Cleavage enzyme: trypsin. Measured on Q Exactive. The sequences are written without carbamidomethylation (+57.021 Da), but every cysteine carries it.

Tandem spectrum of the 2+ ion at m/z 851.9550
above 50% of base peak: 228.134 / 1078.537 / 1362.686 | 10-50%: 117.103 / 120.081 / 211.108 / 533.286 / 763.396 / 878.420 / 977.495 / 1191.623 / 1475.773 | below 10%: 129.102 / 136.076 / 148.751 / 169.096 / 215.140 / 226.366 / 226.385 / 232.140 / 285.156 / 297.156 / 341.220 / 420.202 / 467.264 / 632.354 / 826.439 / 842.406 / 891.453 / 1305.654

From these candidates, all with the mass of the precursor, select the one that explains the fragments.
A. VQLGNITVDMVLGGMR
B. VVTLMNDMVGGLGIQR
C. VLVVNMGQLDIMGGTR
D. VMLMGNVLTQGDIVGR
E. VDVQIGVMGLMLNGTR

VQLGNITVDMVLGGMR, option A. Counting the matched b and y ions gives 13 for A, 0 for B, 0 for C, 1 for D and 0 for E.

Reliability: 99%
Marked peaks: 211.108 b2-17 | 215.140 int. IT | 228.134 b2 | 285.156 int. LGN | 341.220 b3 | 420.202 y4 | 533.286 y5 | 632.354 y6 | 763.396 y7 | 878.420 y8 | 977.495 y9 | 1078.537 y10 | 1191.623 y11 | 1305.654 y12 | 1362.686 y13 | 1475.773 y14